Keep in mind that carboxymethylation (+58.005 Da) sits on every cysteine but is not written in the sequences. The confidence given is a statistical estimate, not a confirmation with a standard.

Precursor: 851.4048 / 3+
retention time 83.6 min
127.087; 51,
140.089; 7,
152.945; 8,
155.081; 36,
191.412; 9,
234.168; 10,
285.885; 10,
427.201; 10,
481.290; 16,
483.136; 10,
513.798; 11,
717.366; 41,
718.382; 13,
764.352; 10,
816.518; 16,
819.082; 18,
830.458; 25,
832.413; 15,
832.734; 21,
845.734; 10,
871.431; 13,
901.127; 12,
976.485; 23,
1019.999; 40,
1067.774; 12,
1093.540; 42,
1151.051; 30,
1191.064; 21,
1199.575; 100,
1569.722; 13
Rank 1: GPPDFSSD(-18.01)EEREPTPVLGSGAAAAGR
Chance of being right: 0.15
Also possible: GPPDFSSDEEREPT(-18.01)PVLGSGAAAAGR [0.10]; GPPDFSS(-18.01)DEEREPTPVLGSGAAAAGR [0.05]
Observed mass: 2551.193 Da
Ion assignments, assuming the first: 717.366 (y9), 830.458 (y10), 513.798 (y12 2+), 976.485 (y20 2+), 1019.999 (y21 2+), 1093.540 (y22 2+), 1151.051 (y23 2+), 1199.575 (y24 2+), 155.081 (b2), 1191.064 (y24-NH3 2+), 127.087 (a2), 845.734 (prec-NH3 3+)

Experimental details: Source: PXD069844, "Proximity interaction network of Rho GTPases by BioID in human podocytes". Taxonomy: Homo sapiens. Experimental condition: material: immortalized podocytes, streptavidin pulldown; treatment: BioID bait Rac1; genotype: nucleotide-free mutant. Digested with trypsin. Tandem mass spectra were obtained on Orbitrap Fusion.